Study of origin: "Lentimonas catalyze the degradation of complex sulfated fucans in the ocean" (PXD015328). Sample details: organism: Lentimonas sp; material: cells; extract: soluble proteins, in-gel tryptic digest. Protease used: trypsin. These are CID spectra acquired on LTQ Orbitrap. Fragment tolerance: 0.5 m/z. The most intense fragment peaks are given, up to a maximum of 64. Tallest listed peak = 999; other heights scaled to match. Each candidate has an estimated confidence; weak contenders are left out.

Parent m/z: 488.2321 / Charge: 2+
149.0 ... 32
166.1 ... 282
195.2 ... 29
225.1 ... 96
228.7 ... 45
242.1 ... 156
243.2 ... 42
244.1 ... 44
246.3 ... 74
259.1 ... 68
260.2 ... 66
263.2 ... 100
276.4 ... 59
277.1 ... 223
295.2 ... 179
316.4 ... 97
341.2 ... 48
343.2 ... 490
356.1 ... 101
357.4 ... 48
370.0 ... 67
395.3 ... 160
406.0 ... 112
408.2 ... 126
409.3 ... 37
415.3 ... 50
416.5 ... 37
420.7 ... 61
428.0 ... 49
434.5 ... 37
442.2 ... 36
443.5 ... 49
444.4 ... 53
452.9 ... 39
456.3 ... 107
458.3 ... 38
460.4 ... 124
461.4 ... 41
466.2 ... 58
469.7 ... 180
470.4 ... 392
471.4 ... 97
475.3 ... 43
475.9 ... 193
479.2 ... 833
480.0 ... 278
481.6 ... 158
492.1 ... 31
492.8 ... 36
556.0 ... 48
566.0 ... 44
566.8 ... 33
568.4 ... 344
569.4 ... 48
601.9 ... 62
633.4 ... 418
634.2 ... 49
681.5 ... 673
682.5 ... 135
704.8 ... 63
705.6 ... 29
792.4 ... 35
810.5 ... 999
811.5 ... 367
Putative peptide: ADRPQLEM[Oxidation]
Confidence in the match: 0.99
Mods: oxidation on M8
Formula: C39H66N12O15S
Share of listed intensity explained: 60%
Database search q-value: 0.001
Order not shown by the fragments: A1-D2, P4-Q5
Assigned peaks:
149.0 ... 32 "unknown"
166.1 ... 282 "y1"
195.2 ... 29 "unknown"
225.1 ... 96 "unknown"
228.7 ... 45 "unknown"
242.1 ... 156 "unknown"
243.2 ... 42 "unknown"
244.1 ... 44 "unknown"
246.3 ... 74 "unknown"
259.1 ... 68 "unknown"
260.2 ... 66 "unknown"
263.2 ... 100 "unknown"
276.4 ... 59 "unknown"
277.1 ... 223 "y2-H2O"
295.2 ... 179 "y2"
316.4 ... 97 "unknown"
341.2 ... 48 "unknown"
343.2 ... 490 "b3"
356.1 ... 101 "unknown"
357.4 ... 48 "unknown"
370.0 ... 67 "unknown"
395.3 ... 160 "y6++"
406.0 ... 112 "b7++"
408.2 ... 126 "y3"
409.3 ... 37 "y3 isotope"
415.3 ... 50 "unknown"
416.5 ... 37 "unknown"
420.7 ... 61 "unknown"
428.0 ... 49 "unknown"
434.5 ... 37 "unknown"
442.2 ... 36 "unknown"
443.5 ... 49 "unknown"
444.4 ... 53 "unknown"
452.9 ... 39 "unknown"
456.3 ... 107 "unknown"
458.3 ... 38 "unknown"
460.4 ... 124 "unknown"
461.4 ... 41 "unknown"
466.2 ... 58 "unknown"
469.7 ... 180 "unknown"
470.4 ... 392 "unknown"
471.4 ... 97 "unknown"
475.3 ... 43 "unknown"
475.9 ... 193 "unknown"
479.2 ... 833 "precursor-H2O++"
480.0 ... 278 "unknown"
481.6 ... 158 "unknown"
492.1 ... 31 "unknown"
492.8 ... 36 "unknown"
556.0 ... 48 "unknown"
566.0 ... 44 "unknown"
566.8 ... 33 "unknown"
568.4 ... 344 "b5"
569.4 ... 48 "b5 isotope"
601.9 ... 62 "unknown"
633.4 ... 418 "y5"
634.2 ... 49 "y5 isotope"
681.5 ... 673 "b6"
682.5 ... 135 "b6 isotope"
704.8 ... 63 "unknown"
705.6 ... 29 "unknown"
792.4 ... 35 "b7-H2O"
810.5 ... 999 "b7"
811.5 ... 367 "b7 isotope"